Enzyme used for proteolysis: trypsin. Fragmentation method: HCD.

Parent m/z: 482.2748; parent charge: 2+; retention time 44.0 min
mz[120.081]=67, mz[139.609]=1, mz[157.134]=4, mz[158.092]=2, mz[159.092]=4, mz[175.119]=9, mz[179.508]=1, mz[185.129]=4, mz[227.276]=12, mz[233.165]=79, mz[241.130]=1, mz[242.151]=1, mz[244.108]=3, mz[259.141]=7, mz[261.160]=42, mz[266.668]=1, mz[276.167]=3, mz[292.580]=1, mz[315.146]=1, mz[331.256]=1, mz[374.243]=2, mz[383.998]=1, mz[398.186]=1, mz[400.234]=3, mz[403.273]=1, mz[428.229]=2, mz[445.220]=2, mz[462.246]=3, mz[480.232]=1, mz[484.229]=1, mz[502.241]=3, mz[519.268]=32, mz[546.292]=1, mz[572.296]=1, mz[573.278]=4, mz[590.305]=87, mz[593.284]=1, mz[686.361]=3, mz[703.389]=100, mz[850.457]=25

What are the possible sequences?
LFIAGWTR [almost certain]

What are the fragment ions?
[(120.08, "immonium F"), (157.13, "int(IA-CO)"), (158.09, "y1-NH3"), (159.09, "immonium W"), (175.12, "y1"), (185.13, "int(IA)"), (233.17, "a2"), (242.15, "int(IAG)"), (244.11, "int(GW)"), (259.14, "y2-NH3"), (261.16, "b2"), (276.17, "y2"), (315.15, "int(AGW)"), (374.24, "b3"), (428.23, "int(IAGW)"), (445.22, "y3-NH3"), (462.25, "y3"), (502.24, "y4-NH3"), (519.27, "y4"), (572.30, "y5-H2O"), (573.28, "y5-NH3"), (590.31, "y5"), (686.36, "y6-NH3"), (703.39, "y6"), (850.46, "y7")]

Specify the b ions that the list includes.
b2 and b3.

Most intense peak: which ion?
The signal at m/z 703.389 is annotated y6: the last 6 residues (IAGWTR), charge 1+.

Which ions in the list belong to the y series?
y1, y2, y3, y4, y5, y6 and y7.

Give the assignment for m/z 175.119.
Identity of m/z 175.119: y1 - the last residue (R), charge 1+.